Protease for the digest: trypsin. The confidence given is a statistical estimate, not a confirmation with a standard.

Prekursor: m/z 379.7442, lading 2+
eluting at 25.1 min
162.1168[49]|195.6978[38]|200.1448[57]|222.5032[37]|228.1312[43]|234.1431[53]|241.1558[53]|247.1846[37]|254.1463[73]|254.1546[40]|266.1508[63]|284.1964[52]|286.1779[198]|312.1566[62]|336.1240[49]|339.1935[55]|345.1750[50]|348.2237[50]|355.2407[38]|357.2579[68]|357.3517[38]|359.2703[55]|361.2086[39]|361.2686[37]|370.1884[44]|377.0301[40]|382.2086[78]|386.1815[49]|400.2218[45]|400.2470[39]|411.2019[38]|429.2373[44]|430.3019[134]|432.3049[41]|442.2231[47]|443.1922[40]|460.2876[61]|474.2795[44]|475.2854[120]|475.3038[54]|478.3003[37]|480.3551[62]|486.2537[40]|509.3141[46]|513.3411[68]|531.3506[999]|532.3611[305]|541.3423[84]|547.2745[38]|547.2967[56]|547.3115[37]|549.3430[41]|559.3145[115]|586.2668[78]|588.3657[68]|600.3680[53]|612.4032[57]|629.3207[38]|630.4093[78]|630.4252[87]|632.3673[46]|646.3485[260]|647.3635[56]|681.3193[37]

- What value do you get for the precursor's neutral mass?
  The value is 757.474 Da, the product of (m/z − 1.00728) and 2.

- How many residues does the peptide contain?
  Length: 7 residues.

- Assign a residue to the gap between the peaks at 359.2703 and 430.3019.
  The residue matching the gap of 71.0316 is alanine (A), residue mass 71.0371.

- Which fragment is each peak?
  b2 at 228.13; internal ALV at 284.20; internal TAL at 286.18; y3 at 359.27; b4-H2O at 382.21; b4 at 400.22; y4 at 430.30; y5-H2O at 513.34; y5 at 531.35; y6-H2O at 612.40; y6 at 630.43

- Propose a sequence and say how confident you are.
  [Carbamidomethyl]-AVTALVK (highly likely, 85%)

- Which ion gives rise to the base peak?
  Ion y5 is the peak at m/z 531.3506: the last 5 residues (TALVK), charge 1+.